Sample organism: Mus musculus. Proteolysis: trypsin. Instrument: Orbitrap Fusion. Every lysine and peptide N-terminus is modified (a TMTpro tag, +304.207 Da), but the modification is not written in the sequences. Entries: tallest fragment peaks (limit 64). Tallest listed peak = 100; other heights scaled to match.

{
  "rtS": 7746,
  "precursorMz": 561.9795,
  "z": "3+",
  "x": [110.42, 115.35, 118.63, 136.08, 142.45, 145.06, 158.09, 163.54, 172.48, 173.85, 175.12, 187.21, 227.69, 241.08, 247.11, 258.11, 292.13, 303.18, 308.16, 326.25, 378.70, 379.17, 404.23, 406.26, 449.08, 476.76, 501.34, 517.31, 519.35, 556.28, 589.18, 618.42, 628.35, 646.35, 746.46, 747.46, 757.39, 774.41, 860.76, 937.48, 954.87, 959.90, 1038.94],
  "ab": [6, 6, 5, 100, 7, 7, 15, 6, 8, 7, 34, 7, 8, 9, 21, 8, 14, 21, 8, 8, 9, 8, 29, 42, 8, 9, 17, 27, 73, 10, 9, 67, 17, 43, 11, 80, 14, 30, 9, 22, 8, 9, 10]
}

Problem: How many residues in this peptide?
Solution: A total of 12 residues.

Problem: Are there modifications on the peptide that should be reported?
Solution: No, none.

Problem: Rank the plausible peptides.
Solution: TLVEYQELTGAR (confidence 99%)

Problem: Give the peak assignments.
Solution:
mz,ion
136.08,Y immonium
158.09,y1-NH3
175.12,y1
258.11,int. QE
292.13,int. YQ
303.18,y3
378.70,y7-H2O++
404.23,y4
406.26,b1
501.34,b2-H2O
517.31,y5
519.35,b2
618.42,b3
628.35,y6-H2O
646.35,y6
747.46,b4
757.39,y7-NH3
774.41,y7
937.48,y8

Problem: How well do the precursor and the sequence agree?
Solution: By calculation the m/z is 561.9794, which means an error of +0.2 ppm.

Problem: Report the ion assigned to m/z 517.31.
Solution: At m/z 517.31 the ion is y5, which denotes the last 5 residues (LTGAR), charge 1+.

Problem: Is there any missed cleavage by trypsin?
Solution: No missed cleavages.